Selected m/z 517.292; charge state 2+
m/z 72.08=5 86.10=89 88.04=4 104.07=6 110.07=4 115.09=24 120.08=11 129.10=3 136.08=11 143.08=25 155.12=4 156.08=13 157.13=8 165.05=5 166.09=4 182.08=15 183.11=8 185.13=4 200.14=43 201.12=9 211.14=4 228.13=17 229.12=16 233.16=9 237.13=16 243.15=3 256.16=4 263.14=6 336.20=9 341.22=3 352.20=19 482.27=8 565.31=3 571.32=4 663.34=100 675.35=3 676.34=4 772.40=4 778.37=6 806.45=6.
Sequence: NIIQNVPVH
Assignment confidence: secure
PTMs: none | Calculated monoisotopic mass: 1032.5716 Da | Explained intensity: 41% | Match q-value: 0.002 | Protein match: Protein furry homolog-like (FRYL, O94915) | Protein's organism: Homo sapiens | Observed mass: 1032.569 Da | Order not fixed by the main ion series: N1-I2, N5-V6, P7-V8
Labelled peaks: Imm-L/I 86.10, a2 200.14, y3 352.20, b2 228.13, y2-H2O 237.13, y1 156.08, y7 806.45, Imm-V 72.08, y6-NH3 676.34, Imm-H 110.07, y5 565.31, b3 341.22

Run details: Species listed for the study: Homo sapiens and Human immunodeficiency virus 1. Sample conditions: strain: CD4.221-C*12:02; material: B lymphoblastoid cells; treatment: HIV-1 NL4-3 infection; genotype: virus wild type; time: 3 days post infection; extract: HLA class I peptides (W6/32 immunoprecipitation); fraction: even fraction pool. The peptides were not produced by a protease digestion step. Acquired on Q Exactive HF.